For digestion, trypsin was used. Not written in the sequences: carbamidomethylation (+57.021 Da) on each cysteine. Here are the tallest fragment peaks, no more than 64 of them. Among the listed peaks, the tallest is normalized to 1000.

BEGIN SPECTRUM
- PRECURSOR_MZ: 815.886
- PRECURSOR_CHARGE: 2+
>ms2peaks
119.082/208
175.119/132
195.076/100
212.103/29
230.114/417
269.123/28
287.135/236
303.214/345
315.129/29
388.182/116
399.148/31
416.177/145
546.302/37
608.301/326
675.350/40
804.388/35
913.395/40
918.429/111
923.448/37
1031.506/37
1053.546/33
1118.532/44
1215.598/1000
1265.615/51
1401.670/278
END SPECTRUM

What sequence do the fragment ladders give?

The precursor has m/z 815.886 and charge 2+, which gives a neutral mass of 1629.757 Da.

The y ions, taken from the C-terminus, build up from water plus a proton (19.018):
y1 175.119: +156.101 = R
y2 303.214: +128.095 = K
y4 546.302: +243.088 = a gap that may be D + Q, or E + N, or G + W (this step gives no order)
y5 675.350: +129.048 = E
y6 804.388: +129.038 = E
y7 918.429: +114.041 = N
y8 1031.506: +113.077 = L/I
y9 1118.532: +87.026 = S
y10 1215.598: +97.066 = P
y(n) 1401.670: +186.072 = a gap that may be W, or A + D, or E + G (this step gives no order)
Spacing between the final y ion and MH+: 229.09 = a gap that may be Q + T (this step gives no order)

b series, read from the N-terminus, starting from a proton (1.007):
b2 230.114: +229.107 = a gap that may be Q + T (this step gives no order)
b3 287.135: +57.021 = G
b4 416.177: +129.042 = E

The steps fix [gap 229.107]GEPSLNEE[gap 243.088]KR, where a mass stands for residues that they leave open. I and L are not distinguished.

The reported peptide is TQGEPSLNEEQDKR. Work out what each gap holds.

TQ weighs 229.106, for the gap of 229.107.
QD weighs 243.086, for the gap of 243.088.
Its calculated mass is 1629.759 Da, and the precursor gives 1629.757.

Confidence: confident
Labelled peaks: 175.119 (y1); 212.103 (b2-H2O); 230.114 (b2); 269.123 (b3-H2O); 287.135 (b3); 303.214 (y2); 315.129 (int QGE); 388.182 (a4); 399.148 (b4-NH3); 416.177 (b4); 546.302 (y4); 608.301 (y10²⁺); 675.350 (y5); 804.388 (y6); 918.429 (y7); 1031.506 (y8); 1118.532 (y9); 1215.598 (y10); 1401.670 (y12)